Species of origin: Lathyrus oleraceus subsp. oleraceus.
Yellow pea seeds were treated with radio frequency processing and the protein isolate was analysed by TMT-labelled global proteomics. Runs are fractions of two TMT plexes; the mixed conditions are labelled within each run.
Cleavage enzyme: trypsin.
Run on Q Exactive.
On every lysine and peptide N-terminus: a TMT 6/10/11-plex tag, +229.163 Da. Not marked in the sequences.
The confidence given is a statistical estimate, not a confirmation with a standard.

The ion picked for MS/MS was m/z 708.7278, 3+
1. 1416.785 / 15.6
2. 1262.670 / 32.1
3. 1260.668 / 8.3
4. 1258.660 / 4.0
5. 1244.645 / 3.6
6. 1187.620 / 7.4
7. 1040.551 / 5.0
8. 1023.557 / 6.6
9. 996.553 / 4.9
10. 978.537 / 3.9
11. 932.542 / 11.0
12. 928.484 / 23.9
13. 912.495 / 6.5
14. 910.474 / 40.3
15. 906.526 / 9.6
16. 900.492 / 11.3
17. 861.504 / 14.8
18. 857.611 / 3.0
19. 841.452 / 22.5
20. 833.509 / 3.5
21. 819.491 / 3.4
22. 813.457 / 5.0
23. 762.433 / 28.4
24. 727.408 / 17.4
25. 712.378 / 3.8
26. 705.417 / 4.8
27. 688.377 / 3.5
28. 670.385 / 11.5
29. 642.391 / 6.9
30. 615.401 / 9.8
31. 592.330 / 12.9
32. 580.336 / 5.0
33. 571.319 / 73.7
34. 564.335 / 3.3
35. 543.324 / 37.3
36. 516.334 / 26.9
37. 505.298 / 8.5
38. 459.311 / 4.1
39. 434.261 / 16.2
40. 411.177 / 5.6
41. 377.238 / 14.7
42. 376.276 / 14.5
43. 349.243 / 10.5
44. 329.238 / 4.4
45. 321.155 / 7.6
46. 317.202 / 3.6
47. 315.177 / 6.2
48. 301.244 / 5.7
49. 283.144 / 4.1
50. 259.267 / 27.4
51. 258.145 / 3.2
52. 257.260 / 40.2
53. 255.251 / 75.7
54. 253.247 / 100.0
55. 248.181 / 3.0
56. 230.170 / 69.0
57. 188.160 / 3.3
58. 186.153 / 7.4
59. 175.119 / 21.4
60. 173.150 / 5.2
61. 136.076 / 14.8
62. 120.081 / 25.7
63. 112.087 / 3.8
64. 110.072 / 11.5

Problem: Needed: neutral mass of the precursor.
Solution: From (m/z − 1.00728) × 3 we get 2123.162 Da.

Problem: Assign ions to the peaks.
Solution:
* 376.276 = y1
* 580.336 = y3
* 377.238 = b1
* 434.261 = b2
* 571.319 = b3
* 670.385 = b4
* 727.408 = b5
* 841.452 = b6
* 928.484 = b7
* 459.311 = y2-CH4SO
* 505.298 = y2-H2O
* 516.334 = y3-CH4SO
* 615.401 = y4-CH4SO
* 819.491 = y6-CH4SO
* 906.526 = y7-CH4SO
* 910.474 = b7-H2O
* 1023.557 = b8-H2O
* 349.243 = a1
* 543.324 = a3
* 642.391 = a4
* 813.457 = a6
* 900.492 = a7
* 258.145 = internal-LSG
* 110.072 = imm H
* 120.081 = imm F
* 230.170 = tag ion

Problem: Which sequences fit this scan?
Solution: FGHVGNSILSGFVGM(+15.99)K
Probability: 99%

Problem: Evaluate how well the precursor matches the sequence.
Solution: Error +0.6 ppm vs. calculated m/z 708.7274.

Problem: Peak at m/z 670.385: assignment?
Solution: At m/z 670.385 the ion is b4, which denotes the first 4 residues (FGHV), charge 1+.

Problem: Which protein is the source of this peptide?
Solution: Alpha-dioxygenase PIOX (alphaDOX1, Q5GQ66, Pisum sativum), residues 356 to 371.